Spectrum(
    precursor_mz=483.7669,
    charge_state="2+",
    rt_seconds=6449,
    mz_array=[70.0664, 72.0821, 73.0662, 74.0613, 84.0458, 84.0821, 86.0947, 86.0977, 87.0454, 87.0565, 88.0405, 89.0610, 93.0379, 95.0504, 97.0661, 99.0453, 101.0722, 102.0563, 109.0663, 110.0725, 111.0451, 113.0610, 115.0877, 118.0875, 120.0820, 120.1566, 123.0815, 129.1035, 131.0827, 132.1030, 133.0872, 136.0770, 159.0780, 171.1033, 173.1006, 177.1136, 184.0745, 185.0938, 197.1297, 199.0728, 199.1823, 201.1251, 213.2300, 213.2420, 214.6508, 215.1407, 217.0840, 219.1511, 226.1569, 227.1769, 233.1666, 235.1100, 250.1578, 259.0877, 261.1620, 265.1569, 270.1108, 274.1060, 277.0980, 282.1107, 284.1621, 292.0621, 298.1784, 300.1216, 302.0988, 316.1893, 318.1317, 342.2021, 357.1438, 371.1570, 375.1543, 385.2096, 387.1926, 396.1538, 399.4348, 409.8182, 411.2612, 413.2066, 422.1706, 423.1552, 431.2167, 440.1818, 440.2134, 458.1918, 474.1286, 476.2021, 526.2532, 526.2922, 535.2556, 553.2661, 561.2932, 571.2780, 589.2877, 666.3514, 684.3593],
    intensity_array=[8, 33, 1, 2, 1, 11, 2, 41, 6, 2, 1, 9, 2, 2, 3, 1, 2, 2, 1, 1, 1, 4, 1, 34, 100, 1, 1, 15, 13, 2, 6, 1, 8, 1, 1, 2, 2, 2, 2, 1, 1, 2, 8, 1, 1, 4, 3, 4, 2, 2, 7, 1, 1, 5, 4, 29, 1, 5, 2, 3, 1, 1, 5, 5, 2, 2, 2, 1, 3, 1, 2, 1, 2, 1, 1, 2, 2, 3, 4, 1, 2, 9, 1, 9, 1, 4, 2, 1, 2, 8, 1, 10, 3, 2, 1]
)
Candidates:
- SADTTILFV | 0.99
Formula: C44H71N9O15; Monoisotopic mass: 965.5070 Da; Error: +12.7 ppm; Share of listed intensity explained: 65%; Cleavages seen: 7 of 8
Marked peaks: imm. F = 120.0820; imm. L/I = 86.0977; y1 = 118.0875; imm. V = 72.0821; y2 = 265.1569; a2 = 131.0827; b6-H2O = 571.2780; b5-H2O = 458.1918; b2 = 159.0780; internal LF-CO = 233.1666; internal DTT-H2O = 300.1216; internal TTI-H2O = 298.1784; b3 = 274.1060; internal LF = 261.1620; internal TI = 215.1407; b5 = 476.2021; b6 = 589.2877; b4-H2O = 357.1438; internal DT = 217.0840; b4 = 375.1543; internal DTT = 318.1317; imm. T = 74.0613; internal DTTI = 431.2167; internal IL = 227.1769; internal TI-H2O = 197.1297; internal TTI = 316.1893; b7-H2O = 684.3593; internal IL-CO = 199.1823; a6 = 561.2932; internal DT-H2O = 199.0728; imm. D = 88.0405

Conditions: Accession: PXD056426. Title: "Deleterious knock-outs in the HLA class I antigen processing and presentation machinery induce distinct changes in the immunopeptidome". Sample source (organism): Homo sapiens. Sample conditions: strain: HAP1; material: cultured cells; extract: HLA class I immunopeptides (W6/32 immunoprecipitation). Measurement was carried out with no protease digestion. Instrument: Q Exactive HF, HCD.